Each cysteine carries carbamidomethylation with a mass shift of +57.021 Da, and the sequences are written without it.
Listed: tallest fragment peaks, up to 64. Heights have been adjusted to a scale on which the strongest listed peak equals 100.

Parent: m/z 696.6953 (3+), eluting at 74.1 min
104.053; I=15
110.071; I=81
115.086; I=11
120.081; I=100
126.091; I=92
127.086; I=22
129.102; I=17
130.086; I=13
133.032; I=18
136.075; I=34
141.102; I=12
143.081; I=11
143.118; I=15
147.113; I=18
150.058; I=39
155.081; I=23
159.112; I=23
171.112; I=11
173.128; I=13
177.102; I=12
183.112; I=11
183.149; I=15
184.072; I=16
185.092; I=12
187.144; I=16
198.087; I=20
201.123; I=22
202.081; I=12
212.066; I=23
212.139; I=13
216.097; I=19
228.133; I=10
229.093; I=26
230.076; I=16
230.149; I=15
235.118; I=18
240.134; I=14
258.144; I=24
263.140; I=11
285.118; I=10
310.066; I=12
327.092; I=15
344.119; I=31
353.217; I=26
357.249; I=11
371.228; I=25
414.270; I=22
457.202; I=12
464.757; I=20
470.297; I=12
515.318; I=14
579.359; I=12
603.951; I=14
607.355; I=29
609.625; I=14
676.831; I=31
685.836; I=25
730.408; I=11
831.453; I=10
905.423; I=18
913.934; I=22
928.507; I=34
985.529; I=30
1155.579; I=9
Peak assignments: 147.11 [y1 +K], 357.25 [y3 +PL], 414.27 [y4 +G], 515.32 [y5 +T], 730.41 [y7 +NT], 831.45 [y8 +T], 928.51 [y9 +P], 464.76 [y9²⁺], 985.53 [y10 +G], 143.08 [b2 +AA], 129.10 [y1-H2O], 130.09 [y1-NH3], 115.09 [a2], 198.09 [internal GGT-H2O], 216.10 [internal GGT], 240.13 [internal TVG-H2O], 258.14 [internal TVG], 120.08 [immonium F]
Sequence: AANNTVGGTLGFGPTNTTGPLK, probability 90%
Modified residues: none | Formula: C90H146N26O31 | Calculated monoisotopic mass: 2087.0647 Da | Mass error: -0.3 ppm | Explained intensity: 29% | Backbone bonds with an ion: 9 of 21 | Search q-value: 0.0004 | Observed mass: 2087.064 Da

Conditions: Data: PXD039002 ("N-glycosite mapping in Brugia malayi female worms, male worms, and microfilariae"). Taxonomy: Brugia malayi. The sample: material: microfilariae; time: microfilariae; treatment: PNGase F deglycosylation in 18O water; extract: total tryptic peptides (no enrichment). The protein sample was treated with trypsin for digestion. For these measurements the instrument was Q Exactive and fragmentation was done by HCD.